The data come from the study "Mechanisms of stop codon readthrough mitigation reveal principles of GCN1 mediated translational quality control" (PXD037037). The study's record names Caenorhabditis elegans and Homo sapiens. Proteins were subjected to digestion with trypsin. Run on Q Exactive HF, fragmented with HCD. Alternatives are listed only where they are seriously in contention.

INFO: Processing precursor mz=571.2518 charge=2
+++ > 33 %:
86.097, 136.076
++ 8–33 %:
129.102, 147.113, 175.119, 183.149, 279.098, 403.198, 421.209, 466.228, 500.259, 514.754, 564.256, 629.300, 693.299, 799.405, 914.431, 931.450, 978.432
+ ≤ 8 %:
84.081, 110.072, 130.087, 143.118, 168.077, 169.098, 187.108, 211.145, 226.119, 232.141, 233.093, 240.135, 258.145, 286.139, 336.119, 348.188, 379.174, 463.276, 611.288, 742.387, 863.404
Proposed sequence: YN[+0.9840]GLEGQM[+15.9949]GR
P(correct): 0.99
Other possibilities: none
Modifications: deamidation on N2 and oxidation on M8 | Elemental formula: C46H72N14O18S | Explained intensity: 62% | Backbone bonds with an ion: 8 of 9 | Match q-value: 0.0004 | Precursor neutral mass: 1140.489 Da | Order not shown by the fragments: G6-Q7
Assigned peaks:
- 86.097: imm. L/I
- 136.076: imm. Y
- 175.119: y1
- 232.141: y2
- 279.098: b2
- 286.139: int. N[+0.9840]GL
- 336.119: b3
- 379.174: y3
- 500.259: y5-64
- 564.256: y5
- 629.300: y6-64
- 693.299: y6
- 742.387: y7-64
- 799.405: y8-64
- 863.404: y8
- 914.431: y9-64
- 978.432: y9